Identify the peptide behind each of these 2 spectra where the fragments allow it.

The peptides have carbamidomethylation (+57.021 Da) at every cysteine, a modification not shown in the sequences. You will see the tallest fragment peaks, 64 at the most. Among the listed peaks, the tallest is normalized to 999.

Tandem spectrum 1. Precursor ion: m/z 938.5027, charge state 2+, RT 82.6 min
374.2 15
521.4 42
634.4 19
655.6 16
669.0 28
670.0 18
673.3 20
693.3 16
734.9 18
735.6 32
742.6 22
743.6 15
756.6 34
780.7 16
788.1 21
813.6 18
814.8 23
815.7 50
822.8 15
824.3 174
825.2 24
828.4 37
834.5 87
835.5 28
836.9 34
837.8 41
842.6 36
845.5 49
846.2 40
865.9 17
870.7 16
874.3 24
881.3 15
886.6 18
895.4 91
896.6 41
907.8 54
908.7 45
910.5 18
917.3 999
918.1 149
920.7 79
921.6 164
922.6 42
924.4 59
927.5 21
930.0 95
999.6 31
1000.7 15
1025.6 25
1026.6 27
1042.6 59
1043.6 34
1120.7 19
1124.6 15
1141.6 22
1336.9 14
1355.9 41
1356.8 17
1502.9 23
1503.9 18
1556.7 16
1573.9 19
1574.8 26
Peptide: (+43.01)-ADIKREGNDVTLFAVGK
Reliability: moderate
Also possible: ADIK(+43.01)REGNDVTLFAVGK - very weak
Localization is not certain.
Fragment matches (first sequence): y5 521.4; y7 735.6; y8 834.5; y15^2 824.3; b6 756.6; b8 927.5; b9 1042.6; b10 1141.6; b12 1355.9; b13 1502.9; b14 1573.9; b9-NH3 1025.6; y8 iso1 835.5; b9 iso1 1043.6; b12 iso1 1356.8; b13 iso1 1503.9

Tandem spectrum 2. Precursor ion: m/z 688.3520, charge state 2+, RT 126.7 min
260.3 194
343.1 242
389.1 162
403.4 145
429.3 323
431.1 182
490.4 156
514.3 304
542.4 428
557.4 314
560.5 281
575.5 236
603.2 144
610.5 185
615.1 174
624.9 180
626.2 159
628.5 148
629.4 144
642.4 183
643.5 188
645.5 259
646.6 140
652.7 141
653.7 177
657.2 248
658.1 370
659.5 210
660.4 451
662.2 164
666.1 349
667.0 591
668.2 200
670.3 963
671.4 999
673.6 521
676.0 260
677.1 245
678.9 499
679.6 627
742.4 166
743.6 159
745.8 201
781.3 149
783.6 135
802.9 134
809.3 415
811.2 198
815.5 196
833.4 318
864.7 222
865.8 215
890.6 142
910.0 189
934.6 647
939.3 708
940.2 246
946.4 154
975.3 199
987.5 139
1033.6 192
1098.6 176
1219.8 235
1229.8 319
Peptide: (+43.01)-IGEVTDDLTEIK
Reliability: moderate
Also possible: nothing close
Fragment matches: y2 260.3; y3 389.1; y4 490.4; y5 603.2; y7 833.4; y8 934.6; y9 1033.6; y11 1219.8; y11^2 610.5; b3 343.1; b6 658.1; b9 987.5; y7-H2O 815.5; b10-H2O 1098.6; precursor-H2O^2 679.6

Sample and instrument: The biological material was derived from Bacillus subtilis subsp. subtilis str. 168. Conditions of this sample: strain: 168 trp+; material: cells; extract: Lys-C digest; method: LTQ Orbitrap Elite, CID. How were the ions fragmented? By CID. Fragment masses are of low resolution, good to about 0.5 m/z.